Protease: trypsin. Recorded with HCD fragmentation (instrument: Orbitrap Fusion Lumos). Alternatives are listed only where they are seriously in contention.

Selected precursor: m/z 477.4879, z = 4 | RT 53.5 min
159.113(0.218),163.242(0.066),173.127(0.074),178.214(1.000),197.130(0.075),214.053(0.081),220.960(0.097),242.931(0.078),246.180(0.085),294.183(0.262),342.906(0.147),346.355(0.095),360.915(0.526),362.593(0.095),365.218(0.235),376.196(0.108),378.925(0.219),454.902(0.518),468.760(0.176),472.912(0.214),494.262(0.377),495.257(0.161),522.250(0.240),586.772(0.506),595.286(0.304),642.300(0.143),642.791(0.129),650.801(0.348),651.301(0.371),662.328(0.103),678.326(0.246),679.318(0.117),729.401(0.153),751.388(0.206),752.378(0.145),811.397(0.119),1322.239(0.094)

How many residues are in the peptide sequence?
Residues: 15.

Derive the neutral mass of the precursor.
First m/z − 1.00728, then × 4: 1905.922 Da.

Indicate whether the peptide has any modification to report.
No, nothing to report.

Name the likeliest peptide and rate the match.
NLRTEHYEEQIEAFK
Probability correct: 99%
Lower-ranked matches: none

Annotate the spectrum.
| m/z | ion |
|---|---|
| 586.77 | b9++ |
| 494.26 | y4 |
| 651.30 | b10++ 13C |
| 650.80 | b10++ |
| 294.18 | y2 |
| 522.25 | b8++ |
| 365.22 | y3 |
| 751.39 | b6 |
| 376.20 | b6++ |

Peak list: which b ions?
b6, b8, b9 and b10.